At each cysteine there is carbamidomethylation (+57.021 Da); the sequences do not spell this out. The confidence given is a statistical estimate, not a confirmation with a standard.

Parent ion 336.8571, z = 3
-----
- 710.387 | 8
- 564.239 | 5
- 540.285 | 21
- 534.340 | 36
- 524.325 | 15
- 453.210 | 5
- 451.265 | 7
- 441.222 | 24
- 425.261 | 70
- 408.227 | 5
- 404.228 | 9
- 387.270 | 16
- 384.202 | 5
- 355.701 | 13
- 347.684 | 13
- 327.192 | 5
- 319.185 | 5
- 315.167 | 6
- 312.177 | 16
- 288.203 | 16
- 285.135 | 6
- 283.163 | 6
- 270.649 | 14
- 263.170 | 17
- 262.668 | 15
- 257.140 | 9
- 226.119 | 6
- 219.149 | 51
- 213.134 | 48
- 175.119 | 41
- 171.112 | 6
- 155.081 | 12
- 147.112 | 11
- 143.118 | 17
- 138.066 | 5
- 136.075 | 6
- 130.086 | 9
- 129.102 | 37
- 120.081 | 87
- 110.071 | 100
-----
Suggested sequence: QAVGLVEHR
Match probability: 99%
Not ruled out: none close
Modified residues: none
Elemental formula: C43H73N15O13
Bond coverage: 6 of 8
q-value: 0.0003
Precursor neutral mass: 1007.549 Da
Order not fixed by the main ion series: Q1-V3
Marked peaks:
-----
- 710.387 | 8 [y6]
- 564.239 | 5 [?]
- 540.285 | 21 [y4]
- 534.340 | 36 [?]
- 524.325 | 15 [?]
- 453.210 | 5 [?]
- 451.265 | 7 [b5-H2O]
- 441.222 | 24 [y3]
- 425.261 | 70 [?]
- 408.227 | 5 [?]
- 404.228 | 9 [?]
- 387.270 | 16 [?]
- 384.202 | 5 [?]
- 355.701 | 13 [y6++]
- 347.684 | 13 [?]
- 327.192 | 5 [y5++]
- 319.185 | 5 [?]
- 315.167 | 6 [?]
- 312.177 | 16 [y2]
- 288.203 | 16 [?]
- 285.135 | 6 [?]
- 283.163 | 6 [?]
- 270.649 | 14 [y4++]
- 263.170 | 17 [?]
- 262.668 | 15 [?]
- 257.140 | 9 [?]
- 226.119 | 6 [?]
- 219.149 | 51 [?]
- 213.134 | 48 [?]
- 175.119 | 41 [y1]
- 171.112 | 6 [?]
- 155.081 | 12 [?]
- 147.112 | 11 [?]
- 143.118 | 17 [?]
- 138.066 | 5 [?]
- 136.075 | 6 [?]
- 130.086 | 9 [?]
- 129.102 | 37 [?]
- 120.081 | 87 [?]
- 110.071 | 100 [H immonium]
-----

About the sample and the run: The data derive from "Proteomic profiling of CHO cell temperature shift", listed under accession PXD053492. The sample material stems from Cricetulus griseus. Sample conditions: strain: CHO-K1 (monoclonal antibody producing); material: cells; medium: SFM-II; treatment: 37 °C (no shift). Proteins were digested with trypsin. The fragmentation method was HCD, and the measurements were made on Orbitrap Eclipse.